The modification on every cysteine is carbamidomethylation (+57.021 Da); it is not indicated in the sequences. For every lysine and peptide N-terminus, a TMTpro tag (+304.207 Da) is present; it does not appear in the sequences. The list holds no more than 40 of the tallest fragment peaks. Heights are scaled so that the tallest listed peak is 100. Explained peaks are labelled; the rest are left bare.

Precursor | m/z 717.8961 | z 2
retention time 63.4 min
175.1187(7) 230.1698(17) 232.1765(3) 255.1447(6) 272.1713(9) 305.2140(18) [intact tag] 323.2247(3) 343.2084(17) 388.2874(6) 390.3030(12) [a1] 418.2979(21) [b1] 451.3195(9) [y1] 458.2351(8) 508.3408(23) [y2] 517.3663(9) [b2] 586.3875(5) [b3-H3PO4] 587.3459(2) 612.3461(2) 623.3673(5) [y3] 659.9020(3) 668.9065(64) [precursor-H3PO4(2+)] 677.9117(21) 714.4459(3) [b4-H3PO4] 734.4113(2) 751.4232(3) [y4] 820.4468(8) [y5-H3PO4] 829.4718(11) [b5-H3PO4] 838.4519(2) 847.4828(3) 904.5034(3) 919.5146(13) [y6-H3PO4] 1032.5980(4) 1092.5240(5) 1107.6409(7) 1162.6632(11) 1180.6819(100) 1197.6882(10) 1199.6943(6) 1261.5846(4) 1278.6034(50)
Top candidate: LVS(+79.97)QDGK (99%)
Theoretical neutral mass: 1433.7776 Da
Error: +0.0 ppm
Share of listed intensity explained: 40%
Bond coverage: 6 of 6
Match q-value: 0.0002
Precursor neutral mass: 1433.778 Da
Order taken from the database: none

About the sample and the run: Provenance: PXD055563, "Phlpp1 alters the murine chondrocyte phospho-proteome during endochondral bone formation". The biological material was derived from Mus musculus. The peptides result from digestion with trypsin. Measured on Orbitrap Fusion Lumos.